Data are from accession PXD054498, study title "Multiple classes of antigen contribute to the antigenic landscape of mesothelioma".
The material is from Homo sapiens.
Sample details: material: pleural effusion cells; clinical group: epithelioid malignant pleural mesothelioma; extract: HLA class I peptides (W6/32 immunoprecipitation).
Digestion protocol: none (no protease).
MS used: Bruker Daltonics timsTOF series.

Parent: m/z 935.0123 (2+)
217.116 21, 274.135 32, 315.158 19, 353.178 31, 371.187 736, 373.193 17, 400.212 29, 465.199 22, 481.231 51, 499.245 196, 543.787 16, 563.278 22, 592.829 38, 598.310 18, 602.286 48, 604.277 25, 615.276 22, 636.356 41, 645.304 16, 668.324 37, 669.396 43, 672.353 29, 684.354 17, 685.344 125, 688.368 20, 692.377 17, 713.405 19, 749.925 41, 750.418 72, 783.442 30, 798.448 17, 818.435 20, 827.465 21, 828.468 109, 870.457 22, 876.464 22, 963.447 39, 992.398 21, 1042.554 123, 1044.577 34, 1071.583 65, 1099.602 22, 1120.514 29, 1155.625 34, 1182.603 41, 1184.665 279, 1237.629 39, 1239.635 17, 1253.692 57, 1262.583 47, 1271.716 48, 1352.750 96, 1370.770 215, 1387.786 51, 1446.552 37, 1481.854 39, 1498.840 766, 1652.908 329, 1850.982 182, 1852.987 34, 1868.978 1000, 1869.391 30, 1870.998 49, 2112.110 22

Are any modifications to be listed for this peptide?
Nope.

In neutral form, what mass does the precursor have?
Taking the proton mass 1.00728 off the m/z and then multiplying by 2 gives 1868.010 Da.

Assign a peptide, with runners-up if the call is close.
  ITGQIRGTPFISVQPGPT, probability 99%

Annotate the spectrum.
217.116 = y2 | 274.135 = y3 | 371.187 = y4 | 499.245 = y5 | 598.310 = y6 | 685.344 = y7 | 798.448 = y8 | 1042.554 = y10 | 400.212 = b4 | 669.396 = b6 | 827.465 = b8 | 1071.583 = b10 | 1184.665 = b11 | 592.829 = b11++ | 1271.716 = b12 | 636.356 = b12++ | 1370.770 = b13 | 1498.840 = b14 | 749.925 = b14++ | 1652.908 = b16 | 353.178 = y4-H2O | 481.231 = y5-H2O | 668.324 = y7-NH3 | 1182.603 = y12-H2O | 1253.692 = b12-H2O | 1352.750 = b13-H2O | 818.435 = b16-NH3++ | 315.158 = internal SVQ | 750.418 = b14++ M+1

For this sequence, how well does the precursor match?
The calculated m/z is 935.0151, so the error is -3.0 ppm.

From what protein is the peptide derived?
Leukocyte immunoglobulin-like receptor subfamily B member 2 (LILRB2, Q8N423), residues 317 to 334.

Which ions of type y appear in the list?
y2, y3, y4, y5, y6, y7, y8 and y10.